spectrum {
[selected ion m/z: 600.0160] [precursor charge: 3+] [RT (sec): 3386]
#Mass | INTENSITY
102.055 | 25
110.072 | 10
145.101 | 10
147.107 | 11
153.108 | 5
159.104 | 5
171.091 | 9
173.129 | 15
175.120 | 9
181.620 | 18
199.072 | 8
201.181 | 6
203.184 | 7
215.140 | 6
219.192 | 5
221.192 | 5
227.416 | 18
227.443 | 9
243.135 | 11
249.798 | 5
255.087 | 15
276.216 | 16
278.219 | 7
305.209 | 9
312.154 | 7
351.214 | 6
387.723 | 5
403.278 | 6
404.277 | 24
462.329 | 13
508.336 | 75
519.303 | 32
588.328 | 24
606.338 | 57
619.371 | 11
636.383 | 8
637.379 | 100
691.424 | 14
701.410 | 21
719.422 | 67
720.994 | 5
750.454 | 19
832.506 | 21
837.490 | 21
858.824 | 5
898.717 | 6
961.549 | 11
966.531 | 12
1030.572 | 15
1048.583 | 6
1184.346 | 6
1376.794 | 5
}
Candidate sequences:
#1 [iTRAQ8plex]-VDSLLESLE[Carbamidomethyl]K[iTRAQ8plex] (90%)
Modified residues: an iTRAQ 8-plex tag on the N-terminus, carbamidomethylation on E9 and an iTRAQ 8-plex tag on K10
Molecular formula: C65[13C]14H136N18[15N]2O26
Theoretical neutral mass: 1797.0345 Da
Explained intensity: 60%
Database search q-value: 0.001
Neutral mass: 1797.026 Da
Identified fragments: 102.06 is Imm-E, 215.14 is int LE-CO, 243.14 is int LE, 305.21 is whole tag, 404.28 is b1, 519.30 is b2, 588.33 is b3-H2O, 606.34 is b3, 619.37 is y2-H2O, 637.38 is y2, 691.42 is a4, 701.41 is b4-H2O, 719.42 is b4, 750.45 is y3, 832.51 is b5, 837.49 is y4, 961.55 is b6, 966.53 is y5, 1030.57 is b7-H2O, 1048.58 is b7

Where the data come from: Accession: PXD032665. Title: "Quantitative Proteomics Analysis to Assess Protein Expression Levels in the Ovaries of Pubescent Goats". The sample was obtained from Capra hircus. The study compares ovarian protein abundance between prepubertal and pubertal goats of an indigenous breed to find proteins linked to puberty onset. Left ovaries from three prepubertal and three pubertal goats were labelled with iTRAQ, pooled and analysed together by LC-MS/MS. Experimental condition: strain: Anhui white goat; material: ovary; itraq mix: prepubertal and pubertal ovaries. Enzyme: trypsin. The instrument in this experiment was Q Exactive HF.